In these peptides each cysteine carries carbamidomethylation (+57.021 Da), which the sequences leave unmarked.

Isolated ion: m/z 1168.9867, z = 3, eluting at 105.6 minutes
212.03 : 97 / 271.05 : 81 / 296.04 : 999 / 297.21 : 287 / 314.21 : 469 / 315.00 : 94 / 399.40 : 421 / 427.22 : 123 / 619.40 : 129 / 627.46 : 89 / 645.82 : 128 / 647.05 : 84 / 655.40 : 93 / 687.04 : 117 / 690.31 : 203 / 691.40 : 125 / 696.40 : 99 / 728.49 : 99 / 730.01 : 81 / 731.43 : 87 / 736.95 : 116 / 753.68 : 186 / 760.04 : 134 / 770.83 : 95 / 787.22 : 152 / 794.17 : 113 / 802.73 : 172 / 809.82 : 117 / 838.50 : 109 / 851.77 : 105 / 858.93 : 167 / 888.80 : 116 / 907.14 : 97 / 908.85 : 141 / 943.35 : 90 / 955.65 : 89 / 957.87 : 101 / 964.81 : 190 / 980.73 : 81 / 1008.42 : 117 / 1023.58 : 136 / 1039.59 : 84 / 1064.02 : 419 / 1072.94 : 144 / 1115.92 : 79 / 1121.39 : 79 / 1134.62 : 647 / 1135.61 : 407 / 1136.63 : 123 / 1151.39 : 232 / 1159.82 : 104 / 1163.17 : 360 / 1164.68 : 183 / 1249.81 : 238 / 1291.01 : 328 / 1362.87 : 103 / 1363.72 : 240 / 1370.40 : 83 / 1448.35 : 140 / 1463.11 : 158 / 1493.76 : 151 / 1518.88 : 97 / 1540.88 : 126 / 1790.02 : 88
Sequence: LSLLPSGVVRPNTLGVIGNGVVLDPYALASEIDR 0.90
Explained intensity: 33% | Protein match: Adenylosuccinate synthetase (purA, B7L289) | Species: Methylorubrum extorquens | Observed mass: 3503.938 Da | Stretches of unproven order: L1-L3, P5-V16, G18-V21, P25-L28, S30-R34
Interpreted peaks: b3 at 314.21, a4 at 399.40, b4 at 427.22, y5 at 619.40, y6 at 690.31, y13^2+ at 731.43, b16^2+ at 802.73, a9 at 838.50, b17^2+ at 858.93, y10 at 1134.62, y10 13C at 1135.61, parent-H2O^3+ at 1163.17, y11 at 1249.81, y12 at 1362.87

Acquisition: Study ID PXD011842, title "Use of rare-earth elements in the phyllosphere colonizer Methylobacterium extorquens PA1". Material from Methylorubrum extorquens PA1 was analysed. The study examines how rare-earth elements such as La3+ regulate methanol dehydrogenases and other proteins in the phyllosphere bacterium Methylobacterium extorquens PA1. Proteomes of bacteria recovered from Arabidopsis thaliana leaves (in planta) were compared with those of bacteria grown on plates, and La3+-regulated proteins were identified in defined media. enzyme=trypsin. Mass spectrometer: Orbitrap Fusion. Fragmentation method: HCD. Fragments were measured at unit resolution, so match them within 0.5 m/z.